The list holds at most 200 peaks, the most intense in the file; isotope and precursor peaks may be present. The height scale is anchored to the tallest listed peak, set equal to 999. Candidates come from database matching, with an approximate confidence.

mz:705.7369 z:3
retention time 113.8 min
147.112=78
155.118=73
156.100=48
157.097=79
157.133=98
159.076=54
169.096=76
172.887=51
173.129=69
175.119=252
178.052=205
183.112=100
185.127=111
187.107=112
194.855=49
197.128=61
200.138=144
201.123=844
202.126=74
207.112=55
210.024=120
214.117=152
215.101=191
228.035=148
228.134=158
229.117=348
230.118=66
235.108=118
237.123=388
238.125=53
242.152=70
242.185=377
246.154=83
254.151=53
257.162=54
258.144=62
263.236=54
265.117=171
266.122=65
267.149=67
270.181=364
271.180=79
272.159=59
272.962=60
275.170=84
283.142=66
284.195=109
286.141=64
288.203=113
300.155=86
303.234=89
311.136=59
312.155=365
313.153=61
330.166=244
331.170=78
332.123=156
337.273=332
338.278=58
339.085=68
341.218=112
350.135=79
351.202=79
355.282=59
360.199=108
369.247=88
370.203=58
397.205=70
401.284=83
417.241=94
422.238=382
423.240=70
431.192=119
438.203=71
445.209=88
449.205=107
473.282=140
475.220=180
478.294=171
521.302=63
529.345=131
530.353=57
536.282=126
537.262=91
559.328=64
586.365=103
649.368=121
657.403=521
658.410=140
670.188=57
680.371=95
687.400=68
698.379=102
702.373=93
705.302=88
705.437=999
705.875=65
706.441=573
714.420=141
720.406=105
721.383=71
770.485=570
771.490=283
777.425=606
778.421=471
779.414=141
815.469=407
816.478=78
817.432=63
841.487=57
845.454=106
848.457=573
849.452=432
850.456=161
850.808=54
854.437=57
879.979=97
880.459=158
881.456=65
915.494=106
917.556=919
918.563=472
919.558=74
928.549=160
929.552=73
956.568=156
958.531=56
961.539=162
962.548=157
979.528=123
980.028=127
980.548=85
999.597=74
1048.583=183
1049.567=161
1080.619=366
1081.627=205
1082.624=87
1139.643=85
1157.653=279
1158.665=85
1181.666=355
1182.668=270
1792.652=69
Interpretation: [Carbamidomethyl]-VLVGGGTGFIGTALTQLLNAR
Match confidence: 90%
Mods: carbamidomethylation on the N-terminus
Molecular formula: C94H159N27O28
Monoisotopic mass: 2114.1848 Da
Precursor mass error: +1.9 ppm
Intensity explained: 14%
Species: Homo sapiens
Observed mass: 2114.189 Da
Fragment matches: 157.10 is b1 | 175.12 is y1 | 242.19 is a2 | 246.15 is y2 | 270.18 is b2 | 360.20 is y3 | 369.25 is b3 | 473.28 is y4 | 586.37 is y5 | 680.37 is b8-18 | 698.38 is b8 | 714.42 is y6 | 815.47 is y7 | 816.48 is y7 iso1 | 845.45 is b9 | 928.55 is y8 | 929.55 is y8 iso1 | 958.53 is b10 | 999.60 is y9 | 1139.64 is y11-18 | 1157.65 is y11 | 1158.67 is y11 iso1

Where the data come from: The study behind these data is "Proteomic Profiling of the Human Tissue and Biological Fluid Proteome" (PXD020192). Sampled organism(s): Homo sapiens. Sample details: material: medulla oblongata; clinical group: normal. Cleaved with trypsin. Setup: Q Exactive HF, HCD.